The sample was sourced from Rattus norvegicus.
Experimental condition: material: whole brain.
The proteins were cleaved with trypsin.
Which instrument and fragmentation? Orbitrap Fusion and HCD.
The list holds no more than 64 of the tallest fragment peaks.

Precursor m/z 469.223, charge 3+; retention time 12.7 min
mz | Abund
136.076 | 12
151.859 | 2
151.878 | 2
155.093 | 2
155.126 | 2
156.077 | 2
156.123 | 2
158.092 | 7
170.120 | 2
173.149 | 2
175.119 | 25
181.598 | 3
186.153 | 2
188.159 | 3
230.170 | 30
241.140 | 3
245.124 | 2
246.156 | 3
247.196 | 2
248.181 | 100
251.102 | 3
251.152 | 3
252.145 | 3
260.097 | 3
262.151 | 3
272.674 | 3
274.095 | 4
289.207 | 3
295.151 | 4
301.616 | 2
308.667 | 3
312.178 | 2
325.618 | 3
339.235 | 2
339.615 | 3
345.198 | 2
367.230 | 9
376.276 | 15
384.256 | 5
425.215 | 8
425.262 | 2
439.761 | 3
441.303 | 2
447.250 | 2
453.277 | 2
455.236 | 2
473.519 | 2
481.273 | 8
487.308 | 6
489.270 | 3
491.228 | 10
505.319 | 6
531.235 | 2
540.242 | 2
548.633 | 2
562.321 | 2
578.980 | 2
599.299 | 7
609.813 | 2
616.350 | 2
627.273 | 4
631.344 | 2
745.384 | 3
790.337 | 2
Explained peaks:
m/z 136.08: Y immonium
m/z 158.09: y1-NH3
m/z 175.12: y1
m/z 230.17: tag ion
m/z 245.12: y2-NH3
m/z 251.15: b2(2+)
m/z 262.15: y2
m/z 308.67: b3(2+)
m/z 345.20: b1
m/z 425.22: y3
m/z 491.23: b6(2+)
m/z 531.24: y8(2+)
m/z 540.24: y4
m/z 599.30: b3-NH3
m/z 627.27: y5
m/z 790.34: y6
Match: (+229.16)-DRDYSDYSR (prob. 0.99)
Chemical formula: C56[13C]4H89N16[15N]O22
Neutral mass: 1404.647 Da
Residues whose order the peaks leave open: none